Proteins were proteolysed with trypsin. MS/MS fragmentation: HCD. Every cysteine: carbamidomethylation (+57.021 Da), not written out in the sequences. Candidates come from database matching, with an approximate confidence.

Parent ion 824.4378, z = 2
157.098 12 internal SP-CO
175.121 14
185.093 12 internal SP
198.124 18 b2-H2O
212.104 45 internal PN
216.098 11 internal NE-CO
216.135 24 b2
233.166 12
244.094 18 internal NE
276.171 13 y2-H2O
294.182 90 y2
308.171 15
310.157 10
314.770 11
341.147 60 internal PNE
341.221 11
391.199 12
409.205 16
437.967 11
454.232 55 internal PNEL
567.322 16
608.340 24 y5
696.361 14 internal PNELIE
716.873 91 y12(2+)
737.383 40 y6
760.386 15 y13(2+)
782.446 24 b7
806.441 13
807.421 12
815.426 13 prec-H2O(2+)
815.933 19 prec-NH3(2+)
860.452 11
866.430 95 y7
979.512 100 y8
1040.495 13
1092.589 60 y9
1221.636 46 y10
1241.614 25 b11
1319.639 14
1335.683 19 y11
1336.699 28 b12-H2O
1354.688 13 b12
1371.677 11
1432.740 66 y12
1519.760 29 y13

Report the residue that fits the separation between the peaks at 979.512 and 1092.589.
Measured gap 113.077 versus residue mass 113.084: a match to leucine or isoleucine (L/I).

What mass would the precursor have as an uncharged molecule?
Take the m/z, subtract 1.00728, multiply what remains by 2, and you get 1646.861 Da.

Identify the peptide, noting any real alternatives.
{"KSPNELIEENSIFK": 0.99}

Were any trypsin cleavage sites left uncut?
1 in total, after K1.

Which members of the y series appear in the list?
y2, y5, y6, y7, y8, y9, y10, y11, y12 and y13.